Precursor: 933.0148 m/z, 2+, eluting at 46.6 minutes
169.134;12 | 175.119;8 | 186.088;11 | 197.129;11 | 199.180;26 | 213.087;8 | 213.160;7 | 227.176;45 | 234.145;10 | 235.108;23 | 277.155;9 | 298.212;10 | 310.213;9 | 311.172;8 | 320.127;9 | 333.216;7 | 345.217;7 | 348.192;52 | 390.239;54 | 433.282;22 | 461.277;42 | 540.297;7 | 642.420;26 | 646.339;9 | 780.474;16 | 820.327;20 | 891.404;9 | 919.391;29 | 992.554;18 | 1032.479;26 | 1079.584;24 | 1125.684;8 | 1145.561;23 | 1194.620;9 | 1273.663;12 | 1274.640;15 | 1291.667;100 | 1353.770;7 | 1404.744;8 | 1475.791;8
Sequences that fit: {"IIYALPDSPDGNHVLLK": "very strong"}
Formula: C86H137N21O25
Calculated mass: 1864.0094 Da
Intensity explained: 67%
Bond coverage: 8 of 16
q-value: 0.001
Precursor neutral mass: 1864.015 Da
Matched peaks:
* 199.180 = a2
* 213.087 = int PD
* 213.160 = int VL
* 227.176 = b2
* 235.108 = int YA
* 277.155 = int IY
* 348.192 = int IYA
* 390.239 = b3
* 433.282 = a4
* 461.277 = b4
* 540.297 = y10^2
* 646.339 = y12^2
* 780.474 = y7
* 992.554 = y9
* 1079.584 = y10
* 1194.620 = y11
* 1273.663 = y12-H2O
* 1274.640 = y12-NH3
* 1291.667 = y12
* 1404.744 = y13
* 1475.791 = y14

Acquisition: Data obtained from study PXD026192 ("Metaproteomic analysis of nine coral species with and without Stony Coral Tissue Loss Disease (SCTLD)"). Digestion enzyme: trypsin. Tandem mass spectra were obtained on Orbitrap Fusion Lumos.